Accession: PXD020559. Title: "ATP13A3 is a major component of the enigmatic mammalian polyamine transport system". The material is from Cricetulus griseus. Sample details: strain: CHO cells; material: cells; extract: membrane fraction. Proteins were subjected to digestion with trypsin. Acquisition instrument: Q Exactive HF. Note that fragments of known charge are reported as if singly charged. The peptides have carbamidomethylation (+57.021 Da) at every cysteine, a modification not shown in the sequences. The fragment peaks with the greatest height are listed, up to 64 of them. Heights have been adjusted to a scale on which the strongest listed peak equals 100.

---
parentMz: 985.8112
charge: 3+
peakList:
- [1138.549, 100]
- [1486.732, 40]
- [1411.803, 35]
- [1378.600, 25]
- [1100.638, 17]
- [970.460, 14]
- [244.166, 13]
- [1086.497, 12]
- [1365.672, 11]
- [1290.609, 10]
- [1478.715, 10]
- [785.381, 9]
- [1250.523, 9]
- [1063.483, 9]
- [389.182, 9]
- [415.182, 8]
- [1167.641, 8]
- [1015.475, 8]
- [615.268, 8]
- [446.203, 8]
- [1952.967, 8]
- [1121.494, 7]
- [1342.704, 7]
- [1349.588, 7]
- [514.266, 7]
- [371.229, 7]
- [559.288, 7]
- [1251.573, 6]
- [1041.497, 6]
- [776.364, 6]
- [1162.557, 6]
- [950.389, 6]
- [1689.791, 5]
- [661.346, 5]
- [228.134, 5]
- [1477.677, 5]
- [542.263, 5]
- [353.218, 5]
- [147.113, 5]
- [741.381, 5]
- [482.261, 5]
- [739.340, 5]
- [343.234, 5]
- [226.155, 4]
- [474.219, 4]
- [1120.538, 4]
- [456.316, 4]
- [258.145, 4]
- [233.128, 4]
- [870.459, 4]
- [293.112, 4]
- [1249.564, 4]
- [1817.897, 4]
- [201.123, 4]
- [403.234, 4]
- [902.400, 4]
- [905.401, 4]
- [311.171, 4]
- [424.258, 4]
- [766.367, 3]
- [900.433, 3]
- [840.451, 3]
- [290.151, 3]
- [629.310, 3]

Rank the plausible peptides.
KPPMMSIDDAYEVLNLPAGQGLHDESK, high

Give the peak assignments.
ion	m/z
y1	147.113
int SI	201.123
b2	226.155
int LN	228.134
int YE	293.112
int IDDA	415.182
y5	615.268
b13++	739.340
y7	785.381
b8	900.433
y9	970.460
b9	1015.475
y10	1041.497
b10	1086.497
y11-H2O	1120.538
y11	1138.549
b22-NH3++	1162.557
b11	1249.564
y13	1365.672
b12	1378.600
b13	1477.677
b16	1817.897

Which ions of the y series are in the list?
y1, y5, y7, y9, y10, y11 and y13.

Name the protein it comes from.
DnaJ homolog subfamily C member 13 isoform X2 (Dnajc13, A0A9J7K856), residues 1311 to 1337 (shared; other genes: 1).

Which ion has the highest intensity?
The ion observed at m/z 1138.549 is y11. It represents the last 11 residues (PAGQGLHDESK), charge 1+.

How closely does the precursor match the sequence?
Using the theoretical m/z of 985.8124, one obtains an error of -1.2 ppm.